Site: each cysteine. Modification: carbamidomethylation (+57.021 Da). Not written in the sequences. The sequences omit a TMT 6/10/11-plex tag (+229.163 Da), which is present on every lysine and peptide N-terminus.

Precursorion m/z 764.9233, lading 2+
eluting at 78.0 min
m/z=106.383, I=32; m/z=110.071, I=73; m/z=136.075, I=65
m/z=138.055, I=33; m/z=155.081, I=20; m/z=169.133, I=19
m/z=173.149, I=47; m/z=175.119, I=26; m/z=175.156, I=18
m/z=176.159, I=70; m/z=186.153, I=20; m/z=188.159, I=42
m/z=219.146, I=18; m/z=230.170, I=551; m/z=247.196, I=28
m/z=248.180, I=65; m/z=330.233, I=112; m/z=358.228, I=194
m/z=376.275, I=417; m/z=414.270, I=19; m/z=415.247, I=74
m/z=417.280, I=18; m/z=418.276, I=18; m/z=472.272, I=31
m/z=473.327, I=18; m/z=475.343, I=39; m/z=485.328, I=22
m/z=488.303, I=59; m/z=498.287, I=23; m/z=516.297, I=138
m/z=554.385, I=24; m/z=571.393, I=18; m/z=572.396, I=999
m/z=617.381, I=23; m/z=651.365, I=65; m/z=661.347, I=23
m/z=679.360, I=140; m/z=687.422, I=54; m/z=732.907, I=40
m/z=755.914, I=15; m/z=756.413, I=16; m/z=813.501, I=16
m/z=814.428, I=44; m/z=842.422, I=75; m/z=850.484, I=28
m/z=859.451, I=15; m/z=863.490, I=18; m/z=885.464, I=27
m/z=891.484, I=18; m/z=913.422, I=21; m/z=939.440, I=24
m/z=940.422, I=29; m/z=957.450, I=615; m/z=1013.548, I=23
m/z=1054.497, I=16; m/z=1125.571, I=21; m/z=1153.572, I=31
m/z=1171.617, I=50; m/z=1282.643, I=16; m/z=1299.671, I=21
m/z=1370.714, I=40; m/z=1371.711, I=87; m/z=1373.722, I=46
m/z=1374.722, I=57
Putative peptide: QGTYYDPVK
Confidence: 0.99
Competing matches: none found
PTMs: only the fixed ones | Chemical formula: C65[13C]8H111N13[15N]2O20 | Monoisotopic mass: 1527.8339 Da | Error: -1.2 ppm | Intensity explained: 78% | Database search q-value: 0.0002
Identified fragments: 136.08 is immonium Y | 230.17 is cleaved tag | 330.23 is a1 | 358.23 is b1 | 376.28 is y1 | 415.25 is b2 | 475.34 is y2 | 488.30 is a3 | 498.29 is b3-18 | 516.30 is b3 | 554.39 is y3-18 | 572.40 is y3 | 651.37 is a4 | 661.35 is b4-18 | 679.36 is b4 | 687.42 is y4 | 755.91 is precursor-18^2+ | 756.41 is precursor-17^2+ | 814.43 is a5 | 842.42 is b5 | 850.48 is y5 | 939.44 is b6-18 | 940.42 is b6-17 | 957.45 is b6 | 1013.55 is y6 | 1054.50 is b7 | 1125.57 is a8 | 1153.57 is b8 | 1171.62 is y8

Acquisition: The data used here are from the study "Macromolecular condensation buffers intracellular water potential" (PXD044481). Organism(s): Mus musculus. Sample details: material: primary lung fibroblasts; tmt channels: control, hypoosmotic, hyperosmotic, low temperature, high temperature (duplicates) mixed in one run. Cleavage enzyme: trypsin. Fragment spectra were generated by HCD and measured on Q Exactive.